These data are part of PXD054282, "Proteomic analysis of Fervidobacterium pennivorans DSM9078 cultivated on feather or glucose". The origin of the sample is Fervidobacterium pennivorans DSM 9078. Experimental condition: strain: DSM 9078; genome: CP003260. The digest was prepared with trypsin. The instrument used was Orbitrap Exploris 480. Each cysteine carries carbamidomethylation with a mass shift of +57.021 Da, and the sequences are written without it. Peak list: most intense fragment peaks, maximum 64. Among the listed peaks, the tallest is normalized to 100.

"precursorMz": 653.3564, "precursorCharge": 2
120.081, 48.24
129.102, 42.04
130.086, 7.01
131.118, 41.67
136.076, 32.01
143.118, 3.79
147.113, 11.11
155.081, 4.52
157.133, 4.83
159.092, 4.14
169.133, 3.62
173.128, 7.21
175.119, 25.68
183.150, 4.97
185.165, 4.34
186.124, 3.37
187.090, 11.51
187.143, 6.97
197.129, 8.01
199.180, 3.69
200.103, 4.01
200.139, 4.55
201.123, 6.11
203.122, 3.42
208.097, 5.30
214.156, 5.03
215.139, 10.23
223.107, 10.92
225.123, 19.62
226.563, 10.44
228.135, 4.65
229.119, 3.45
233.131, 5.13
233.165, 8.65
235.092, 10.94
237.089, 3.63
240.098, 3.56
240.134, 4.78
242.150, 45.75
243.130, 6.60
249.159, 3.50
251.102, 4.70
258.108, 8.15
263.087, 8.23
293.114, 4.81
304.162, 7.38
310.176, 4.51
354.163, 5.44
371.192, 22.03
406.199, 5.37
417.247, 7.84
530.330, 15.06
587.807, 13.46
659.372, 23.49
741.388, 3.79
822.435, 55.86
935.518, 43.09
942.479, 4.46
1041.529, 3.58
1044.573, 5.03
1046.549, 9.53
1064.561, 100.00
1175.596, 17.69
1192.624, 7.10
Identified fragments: y1 = 175.119 | y2 = 304.162 | y3 = 417.247 | y4 = 530.330 | y5 = 659.372 | y6 = 822.435 | y7 = 935.518 | y8 = 1064.561 | y9 = 1192.624 | b2 = 242.150 | b3 = 371.192 | y8-H2O = 1046.549 | y9-NH3 = 1175.596 | y9-H2O++ = 587.807 | b2-NH3 = 225.123 | b3-NH3 = 354.163 | a2 = 214.156 | int QE-H2O = 240.098 | int QE = 258.108 | int YE = 293.114 | int ELY = 406.199 | imm Y = 136.076
Candidates: {"LQELYELIER": "99%"}
Mods: none; Monoisotopic mass: 1304.6976 Da; Error: +0.5 ppm; Share of listed intensity explained: 57%; Bonds covered: 9 of 9; Protein: Dipeptidyl aminopeptidase/acylaminoacyl peptidase (Ferpe_1527, H9UDK2); Position in protein: 379-388; Observed mass: 1304.698 Da